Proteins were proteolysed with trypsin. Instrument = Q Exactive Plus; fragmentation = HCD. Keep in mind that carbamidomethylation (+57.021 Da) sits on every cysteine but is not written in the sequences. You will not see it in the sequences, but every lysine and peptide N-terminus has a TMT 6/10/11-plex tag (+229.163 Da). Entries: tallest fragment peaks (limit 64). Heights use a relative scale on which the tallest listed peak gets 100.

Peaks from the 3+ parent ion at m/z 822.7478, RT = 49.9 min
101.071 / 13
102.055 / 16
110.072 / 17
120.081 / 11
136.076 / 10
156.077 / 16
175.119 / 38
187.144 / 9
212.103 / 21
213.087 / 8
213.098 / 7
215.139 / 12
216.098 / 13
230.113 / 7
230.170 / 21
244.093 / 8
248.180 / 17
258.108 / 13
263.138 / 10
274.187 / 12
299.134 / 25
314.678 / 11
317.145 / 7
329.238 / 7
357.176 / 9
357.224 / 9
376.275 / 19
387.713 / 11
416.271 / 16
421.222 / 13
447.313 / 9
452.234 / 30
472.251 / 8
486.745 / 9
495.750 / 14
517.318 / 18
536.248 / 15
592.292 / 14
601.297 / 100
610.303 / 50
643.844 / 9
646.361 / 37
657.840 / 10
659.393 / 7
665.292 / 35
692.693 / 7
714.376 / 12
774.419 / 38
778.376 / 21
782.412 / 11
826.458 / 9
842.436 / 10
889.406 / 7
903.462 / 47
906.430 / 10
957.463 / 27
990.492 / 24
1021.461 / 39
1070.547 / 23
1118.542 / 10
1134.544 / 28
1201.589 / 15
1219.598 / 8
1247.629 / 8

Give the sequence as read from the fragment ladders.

The 3+ precursor at m/z 822.7478 corresponds to a neutral mass of 2465.222 Da.

The y series goes from the C-terminus, and its starting value is water plus a proton (19.018):
y1 175.119: +156.101 = R
y2 274.187: +99.068 = V
y3 421.222: +147.035 = M(+15.99)
y4 536.248: +115.026 = D
y5 665.292: +129.044 = E
y6 778.376: +113.084 = L/I
y7 906.430: +128.054 = Q
y8 1021.461: +115.031 = D
y9 1134.544: +113.083 = L/I
y10 1247.629: +113.085 = L/I
Last y -> MH+ (whole peptide): 1218.60 = residues not identified by this step

Starting from a proton (1.007), the b series reads from the N-terminus:
b2 416.271: +415.264 = possibly S + V, after taking off the terminal +229.16
b3 517.318: +101.047 = T
b4 646.361: +129.043 = E
b5 774.419: +128.058 = Q
b6 903.462: +129.043 = E
b7 990.492: +87.030 = S
b8 1118.542: +128.050 = Q
b9 1219.598: +101.056 = T

Putting the steps together: [gap 415.264]TEQESQTLLDQLEDM[+15.9949]VR. This is not a full sequence. L = Leu or Ile.

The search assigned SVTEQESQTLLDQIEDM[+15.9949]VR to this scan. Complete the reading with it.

The gap of 415.264 is [+229.1629]-SV, calculated 415.263.
Calculated mass 2465.216 Da; observed 2465.222 Da.

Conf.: 99%
Fragment ions: 101.071 imm. Q, 102.055 imm. E, 175.119 y1, 230.170 intact tag, 274.187 y2, 299.134 internal-SQT-H2O, 317.145 internal-SQT, 357.176 internal-LDQ, 357.224 y3-CH4SO, 416.271 b2, 421.222 y3, 472.251 y4-CH4SO, 517.318 b3, 536.248 y4, 601.297 y5-CH4SO, 646.361 b4, 665.292 y5, 714.376 y6-CH4SO, 774.419 b5, 778.376 y6, 842.436 y7-CH4SO, 889.406 y7-NH3, 903.462 b6, 906.430 y7, 957.463 y8-CH4SO, 990.492 b7, 1021.461 y8, 1070.547 y9-CH4SO, 1118.542 b8, 1134.544 y9, 1201.589 b9-H2O, 1219.598 b9, 1247.629 y10